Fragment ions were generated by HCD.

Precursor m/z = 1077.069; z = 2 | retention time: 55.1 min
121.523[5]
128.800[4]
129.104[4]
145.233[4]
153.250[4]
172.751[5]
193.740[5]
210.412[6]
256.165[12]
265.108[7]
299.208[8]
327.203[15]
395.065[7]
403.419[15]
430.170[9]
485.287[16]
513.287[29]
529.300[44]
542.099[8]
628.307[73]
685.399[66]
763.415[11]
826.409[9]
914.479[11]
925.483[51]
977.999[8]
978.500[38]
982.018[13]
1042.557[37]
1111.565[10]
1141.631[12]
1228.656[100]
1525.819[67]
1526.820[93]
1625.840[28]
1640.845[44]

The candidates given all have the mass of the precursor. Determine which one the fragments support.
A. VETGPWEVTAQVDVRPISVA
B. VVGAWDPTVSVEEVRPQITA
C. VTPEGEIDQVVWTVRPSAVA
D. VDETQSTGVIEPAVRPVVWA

Best fit: B
Matched b and y ions stand at 0 for A, 17 for B, 0 for C and 0 for D.

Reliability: 99%
Fragment annotation:
1228.656 → y11+
1526.820 → y14+ 13C
628.307 → b6+
1525.819 → y14+
685.399 → y6+
925.483 → b9+
1640.845 → y15+
529.300 → y5+
1042.557 → y9+
513.287 → b5+
485.287 → a5+
327.203 → b4+
982.018 → b18++
1141.631 → y10+
256.165 → b3+
763.415 → y14++
1111.565 → b11+
826.409 → b8+
430.170 → internal-GAWD
299.208 → a4+
977.999 → y18++